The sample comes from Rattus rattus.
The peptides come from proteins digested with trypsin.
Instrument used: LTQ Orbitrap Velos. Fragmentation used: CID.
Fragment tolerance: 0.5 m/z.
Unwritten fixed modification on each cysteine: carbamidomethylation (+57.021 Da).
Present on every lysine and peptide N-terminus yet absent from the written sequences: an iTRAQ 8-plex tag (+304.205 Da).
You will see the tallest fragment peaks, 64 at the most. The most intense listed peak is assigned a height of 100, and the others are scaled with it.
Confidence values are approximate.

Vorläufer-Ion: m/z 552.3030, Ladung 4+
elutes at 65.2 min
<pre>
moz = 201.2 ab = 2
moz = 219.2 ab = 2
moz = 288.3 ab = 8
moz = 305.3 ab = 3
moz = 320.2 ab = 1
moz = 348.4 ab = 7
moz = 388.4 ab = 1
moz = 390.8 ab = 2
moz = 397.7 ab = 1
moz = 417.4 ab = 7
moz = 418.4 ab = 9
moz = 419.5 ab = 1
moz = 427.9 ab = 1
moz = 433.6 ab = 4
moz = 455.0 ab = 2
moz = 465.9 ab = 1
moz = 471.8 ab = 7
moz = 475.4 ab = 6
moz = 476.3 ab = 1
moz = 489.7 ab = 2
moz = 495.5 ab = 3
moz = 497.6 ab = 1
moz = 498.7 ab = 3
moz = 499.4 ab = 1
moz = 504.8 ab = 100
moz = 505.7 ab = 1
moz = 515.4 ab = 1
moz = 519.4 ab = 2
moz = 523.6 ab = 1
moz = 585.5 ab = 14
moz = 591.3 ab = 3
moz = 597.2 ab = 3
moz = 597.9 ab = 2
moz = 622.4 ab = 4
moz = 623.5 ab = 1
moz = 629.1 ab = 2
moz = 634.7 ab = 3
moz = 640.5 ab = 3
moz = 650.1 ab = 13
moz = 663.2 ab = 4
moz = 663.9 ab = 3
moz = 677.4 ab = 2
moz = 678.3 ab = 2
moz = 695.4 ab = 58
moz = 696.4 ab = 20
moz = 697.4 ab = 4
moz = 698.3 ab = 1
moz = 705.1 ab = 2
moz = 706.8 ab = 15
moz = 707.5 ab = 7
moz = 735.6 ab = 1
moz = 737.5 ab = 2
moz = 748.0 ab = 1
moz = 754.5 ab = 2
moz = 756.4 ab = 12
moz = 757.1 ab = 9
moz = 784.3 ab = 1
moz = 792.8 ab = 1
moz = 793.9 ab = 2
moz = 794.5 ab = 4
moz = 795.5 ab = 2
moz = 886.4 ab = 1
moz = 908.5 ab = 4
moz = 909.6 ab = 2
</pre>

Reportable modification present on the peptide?
No reportable modification.

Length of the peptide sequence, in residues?
Length: 13 residues.

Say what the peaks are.
288.3  y_2
348.4  y_5++
417.4  y_3
418.4  b_1
419.5  b_1 isotope
455.0  y_7++
475.4  b_2
476.3  b_2 isotope
519.4  y_8++
585.5  b_5++
622.4  b_3
623.5  b_3 isotope
650.1  b_6++
677.4  y_5-H2O
695.4  y_5
696.4  y_5 isotope
706.8  b_7++
737.5  b_4
756.4  b_8++
794.5  y_6
795.5  y_6 isotope
908.5  y_7
909.6  y_7 isotope

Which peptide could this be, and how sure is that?
LGFDKENVYDELR
Estimated confidence: secure
Competing matches: none close

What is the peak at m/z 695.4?
That peak, m/z 695.4, is y_5: the last 5 residues (YDELR), charge 1+.